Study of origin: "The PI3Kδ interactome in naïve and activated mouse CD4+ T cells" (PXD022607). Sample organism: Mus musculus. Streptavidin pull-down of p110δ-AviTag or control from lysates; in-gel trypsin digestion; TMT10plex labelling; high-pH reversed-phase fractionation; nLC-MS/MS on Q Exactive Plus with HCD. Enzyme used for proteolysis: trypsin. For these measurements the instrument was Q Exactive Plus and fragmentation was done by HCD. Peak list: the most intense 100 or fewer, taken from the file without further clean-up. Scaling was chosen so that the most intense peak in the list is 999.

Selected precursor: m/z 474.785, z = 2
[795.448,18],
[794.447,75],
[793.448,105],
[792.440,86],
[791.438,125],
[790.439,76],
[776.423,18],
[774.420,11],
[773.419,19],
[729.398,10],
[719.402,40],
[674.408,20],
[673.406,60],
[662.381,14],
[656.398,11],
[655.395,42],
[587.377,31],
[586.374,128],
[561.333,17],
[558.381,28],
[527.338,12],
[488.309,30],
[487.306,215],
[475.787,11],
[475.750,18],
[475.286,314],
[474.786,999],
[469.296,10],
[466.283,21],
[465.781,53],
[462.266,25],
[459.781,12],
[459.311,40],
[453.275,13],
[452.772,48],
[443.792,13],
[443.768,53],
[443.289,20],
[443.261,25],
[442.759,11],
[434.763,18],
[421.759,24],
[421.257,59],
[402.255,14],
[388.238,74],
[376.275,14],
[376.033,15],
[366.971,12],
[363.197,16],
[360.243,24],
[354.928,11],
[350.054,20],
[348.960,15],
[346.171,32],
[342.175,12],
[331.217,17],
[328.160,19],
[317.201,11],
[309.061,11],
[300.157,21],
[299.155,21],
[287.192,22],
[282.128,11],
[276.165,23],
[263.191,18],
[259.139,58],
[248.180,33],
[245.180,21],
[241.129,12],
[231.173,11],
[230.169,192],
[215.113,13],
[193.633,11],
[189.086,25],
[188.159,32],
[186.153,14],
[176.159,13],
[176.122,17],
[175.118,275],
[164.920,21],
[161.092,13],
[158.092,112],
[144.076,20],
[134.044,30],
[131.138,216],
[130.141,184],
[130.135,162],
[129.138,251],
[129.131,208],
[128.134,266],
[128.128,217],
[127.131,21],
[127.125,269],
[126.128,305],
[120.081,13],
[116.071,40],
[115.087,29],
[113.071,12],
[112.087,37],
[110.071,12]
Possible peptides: {"[TMT6plex]-GTVVSTR": "secure"}
Molecular formula: C37[13C]4H74N11[15N]O13; Matched intensity: 78%; Cleavages seen: 6 of 6; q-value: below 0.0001; From protein: Structural maintenance of chromosomes protein 6 (Smc6, Q924W5); Protein's organism: Mus musculus; Residues the ladder does not order: none
Ion assignments:
474.786,prec++
475.286,prec++ M+1
126.128,reporter
175.118,y1
127.125,reporter
128.134,reporter
129.138,reporter
128.128,reporter
131.138,reporter
487.306,b3
129.131,reporter
230.169,intact tag
130.141,reporter
130.135,reporter
586.374,b4
158.092,y1-NH3
388.238,b2
673.406,b5
259.139,y2-NH3
465.781,prec-H2O++
655.395,b5-H2O
459.311,a3
112.087,imm R-NH3
346.171,y3-NH3
587.377,b4 M+1
488.309,b3 M+1
558.381,a4
189.086,int(ST)
462.266,y4
360.243,a2
276.165,y2
287.192,b1
127.131,reporter
466.283,prec-H2O++ M+1
674.408,b5 M+1
176.122,y1 M+1
561.333,y5
363.197,y3
662.381,y6
161.092,int(ST-CO)
475.787,prec++ M+2
656.398,b5-H2O M+1
231.173,intact tag M+1
469.296,b3-H2O